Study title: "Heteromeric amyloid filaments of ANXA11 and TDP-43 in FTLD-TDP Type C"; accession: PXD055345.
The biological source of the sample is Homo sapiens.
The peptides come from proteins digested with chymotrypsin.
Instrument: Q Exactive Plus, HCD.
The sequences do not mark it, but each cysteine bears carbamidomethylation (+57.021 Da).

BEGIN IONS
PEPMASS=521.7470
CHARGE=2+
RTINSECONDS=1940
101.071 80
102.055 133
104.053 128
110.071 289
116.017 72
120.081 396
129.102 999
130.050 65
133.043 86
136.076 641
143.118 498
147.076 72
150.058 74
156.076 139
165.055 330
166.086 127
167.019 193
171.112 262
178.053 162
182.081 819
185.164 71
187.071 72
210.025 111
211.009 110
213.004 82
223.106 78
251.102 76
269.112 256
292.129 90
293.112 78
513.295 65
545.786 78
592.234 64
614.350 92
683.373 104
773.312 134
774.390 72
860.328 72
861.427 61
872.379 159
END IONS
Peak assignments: 182.08 -> y1 +Y, 269.11 -> y2 +S, 773.31 -> y6, 872.38 -> y7 +V, 171.11 -> b2 +GL, 614.35 -> b6, 251.10 -> y2-18, 143.12 -> a2, 133.04 -> imm C(cam), 136.08 -> imm Y
Call: GLVKDTCSY (confident)
Chemical formula: C44H71N11O16S
Calculated monoisotopic mass: 1041.4801 Da
Precursor mass error: -0.6 ppm
Cleavages seen: 5 of 8
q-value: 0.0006
Protein: Glycogenin-1 (GYG1, P46976)
Position in protein: 265-273
Organism: Homo sapiens
Observed mass: 1041.479 Da
Order taken from the database: G1-L2, K4-T6